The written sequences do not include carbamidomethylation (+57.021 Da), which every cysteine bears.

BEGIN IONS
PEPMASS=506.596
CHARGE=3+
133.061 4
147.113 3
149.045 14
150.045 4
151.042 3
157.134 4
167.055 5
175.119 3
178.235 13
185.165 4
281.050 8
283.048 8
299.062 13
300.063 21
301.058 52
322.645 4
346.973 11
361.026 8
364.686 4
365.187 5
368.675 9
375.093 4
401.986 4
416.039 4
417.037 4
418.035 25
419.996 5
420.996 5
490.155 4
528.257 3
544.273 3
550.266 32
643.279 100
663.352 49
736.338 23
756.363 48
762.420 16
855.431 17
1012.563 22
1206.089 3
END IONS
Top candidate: NREQDIVIANMSK
Posterior probability: 0.99
Elemental formula: C62H108N20O22S
Calculated mass: 1516.7668 Da
Bond coverage: 7 of 12
Precursor neutral mass: 1516.766 Da
Assigned peaks: 147.113: y1, 365.187: y3, 528.257: b4, 550.266: y5, 643.279: b5, 663.352: y6, 756.363: b6, 762.420: y7, 855.431: b7

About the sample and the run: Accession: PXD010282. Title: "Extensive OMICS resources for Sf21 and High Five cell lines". Organisms in this study: Spodoptera frugiperda and Trichoplusia ni. The sample: strain: High Five; material: cells; extract: tryptic peptides, high pH reversed-phase prefractionated; method: MaxQuant Andromeda peak list, HCD FTMS. Proteins were subjected to digestion with trypsin. Where isotope peaks gave a fragment's charge, it was converted to its singly charged m/z.